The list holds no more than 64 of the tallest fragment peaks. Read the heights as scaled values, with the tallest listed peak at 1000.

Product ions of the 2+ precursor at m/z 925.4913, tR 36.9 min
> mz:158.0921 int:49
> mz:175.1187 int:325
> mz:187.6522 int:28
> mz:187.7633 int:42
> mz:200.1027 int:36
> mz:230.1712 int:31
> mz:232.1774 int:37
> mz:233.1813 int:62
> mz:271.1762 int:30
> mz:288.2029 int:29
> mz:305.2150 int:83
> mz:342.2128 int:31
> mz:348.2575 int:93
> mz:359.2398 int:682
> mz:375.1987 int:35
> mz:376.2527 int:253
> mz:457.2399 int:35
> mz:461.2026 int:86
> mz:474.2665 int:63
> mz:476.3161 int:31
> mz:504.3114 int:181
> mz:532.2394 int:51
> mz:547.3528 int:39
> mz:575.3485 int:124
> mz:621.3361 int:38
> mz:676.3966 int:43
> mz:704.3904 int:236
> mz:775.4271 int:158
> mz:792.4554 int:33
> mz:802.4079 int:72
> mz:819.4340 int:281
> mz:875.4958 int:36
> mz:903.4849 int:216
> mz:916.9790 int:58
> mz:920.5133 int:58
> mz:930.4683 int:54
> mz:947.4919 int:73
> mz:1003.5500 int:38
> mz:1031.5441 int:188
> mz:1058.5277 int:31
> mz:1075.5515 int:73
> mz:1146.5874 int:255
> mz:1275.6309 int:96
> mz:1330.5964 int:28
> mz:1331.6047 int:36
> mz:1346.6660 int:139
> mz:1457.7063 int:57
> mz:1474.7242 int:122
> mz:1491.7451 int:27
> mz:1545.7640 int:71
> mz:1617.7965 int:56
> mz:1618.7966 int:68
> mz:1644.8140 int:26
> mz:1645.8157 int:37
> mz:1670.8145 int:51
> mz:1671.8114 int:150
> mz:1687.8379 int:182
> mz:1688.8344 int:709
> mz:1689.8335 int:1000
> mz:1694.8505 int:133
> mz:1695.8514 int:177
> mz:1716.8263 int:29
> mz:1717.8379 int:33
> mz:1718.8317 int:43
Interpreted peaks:
mz,ion
175.1187,y1 +R
288.2029,y2 +L
359.2398,y3 +A
474.2665,y4 +D
621.3361,y5 +F
819.4340,y7 +PT
947.4919,y8 +Q
1075.5515,y9 +Q
1146.5874,y10 +A
1275.6309,y11 +E
1346.6660,y12 +A
1474.7242,y13 +Q
376.2527,b1 +(+304.21)-A
504.3114,b2 +Q
575.3485,b3 +A
704.3904,b4 +E
775.4271,b5 +A
903.4849,b6 +Q
1031.5441,b7 +Q
1491.7451,b11
158.0921,y1-NH3
271.1762,y2-NH3
342.2128,y3-NH3
457.2399,y4-NH3
802.4079,y7-NH3
930.4683,y8-NH3
1058.5277,y9-NH3
1457.7063,y13-NH3
1545.7640,b12-NH3
348.2575,a1
476.3161,a2
547.3528,a3
676.3966,a4
875.4958,a6
1003.5500,a7
916.9790,prec-NH3^2
200.1027,int(QA)
461.2026,int(PTFD)
532.2394,int(PTFDA)
305.2150,tag ion
Call: (+304.21)-AQAEAQQPTFDALR
Match probability: 99%
Lower-ranked matches: none
Precursor mass error: +1.4 ppm
Explained intensity: 60%
Backbone bonds with an ion: 12 of 13
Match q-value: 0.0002
Source protein: Plectin (PLEC, Q15149)
Residues: 1274-1287
Measured neutral mass: 1848.968 Da
Residues whose order the peaks leave open: P8-T9

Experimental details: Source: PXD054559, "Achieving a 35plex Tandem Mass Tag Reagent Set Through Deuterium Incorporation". The sample was sourced from Homo sapiens. Cleaved with trypsin. These are HCD spectra.